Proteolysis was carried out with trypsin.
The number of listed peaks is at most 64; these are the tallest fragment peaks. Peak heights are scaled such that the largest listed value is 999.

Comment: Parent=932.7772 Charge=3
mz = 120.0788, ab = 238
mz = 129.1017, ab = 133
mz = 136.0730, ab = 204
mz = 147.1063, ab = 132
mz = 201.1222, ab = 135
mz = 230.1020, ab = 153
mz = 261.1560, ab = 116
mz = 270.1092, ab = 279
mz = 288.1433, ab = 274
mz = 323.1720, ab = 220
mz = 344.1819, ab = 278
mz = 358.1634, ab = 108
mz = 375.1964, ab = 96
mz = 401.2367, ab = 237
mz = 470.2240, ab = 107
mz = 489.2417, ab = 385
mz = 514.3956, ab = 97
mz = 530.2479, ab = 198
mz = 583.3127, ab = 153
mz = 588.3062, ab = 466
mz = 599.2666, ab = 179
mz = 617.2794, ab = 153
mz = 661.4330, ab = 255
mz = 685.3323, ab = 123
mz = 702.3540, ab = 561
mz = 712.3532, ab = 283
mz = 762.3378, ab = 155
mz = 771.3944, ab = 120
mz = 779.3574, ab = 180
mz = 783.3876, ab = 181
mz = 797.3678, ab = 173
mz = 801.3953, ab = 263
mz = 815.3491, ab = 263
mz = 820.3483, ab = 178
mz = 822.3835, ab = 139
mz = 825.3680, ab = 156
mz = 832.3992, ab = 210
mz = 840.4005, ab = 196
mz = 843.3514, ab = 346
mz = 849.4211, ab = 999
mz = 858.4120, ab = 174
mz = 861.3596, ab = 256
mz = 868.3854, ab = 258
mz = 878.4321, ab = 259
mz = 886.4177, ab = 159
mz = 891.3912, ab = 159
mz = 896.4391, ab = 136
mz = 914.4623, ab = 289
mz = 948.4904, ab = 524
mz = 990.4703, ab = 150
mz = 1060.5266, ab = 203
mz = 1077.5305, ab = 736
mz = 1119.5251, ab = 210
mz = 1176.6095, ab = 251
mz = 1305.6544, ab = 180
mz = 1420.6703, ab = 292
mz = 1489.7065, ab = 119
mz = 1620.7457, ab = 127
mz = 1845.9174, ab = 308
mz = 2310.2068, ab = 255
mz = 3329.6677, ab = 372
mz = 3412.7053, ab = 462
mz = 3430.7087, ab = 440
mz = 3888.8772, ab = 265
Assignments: 261.1560 = y2 +NK; 375.1964 = y3 +N; 489.2417 = y4 +N; 588.3062 = y5 +V; 702.3540 = y6 +N; 849.4211 = y7 +F; 948.4904 = y8 +V; 1077.5305 = y9 +E; 1176.6095 = y10 +V; 1305.6544 = y11 +E; 1420.6703 = y12 +D; 896.4391 = y15^2 +EEL; 530.2479 = b5; 617.2794 = b6 +S; 801.3953 = b8 +IA; 858.4120 = b9 +G; 1620.7457 = b15; 129.1017 = y1-18; 685.3323 = y6-17; 832.3992 = y7-17; 1060.5266 = y9-17; 270.1092 = b3-18; 599.2666 = b6-18; 712.3532 = b7-18; 783.3876 = b8-18; 840.4005 = b9-18; 201.1222 = internal SI; 358.1634 = internal ELD; 120.0788 = imm(F)
Peptide call: DTALESIAGFEELDEVEVFNVNNNK (prob. 99%)
PTMs: none
Intensity explained: 50%
Backbone bonds with an ion: 16 of 24
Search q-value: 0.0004
Measured neutral mass: 2795.310 Da
Specificity: one end was not made by the enzyme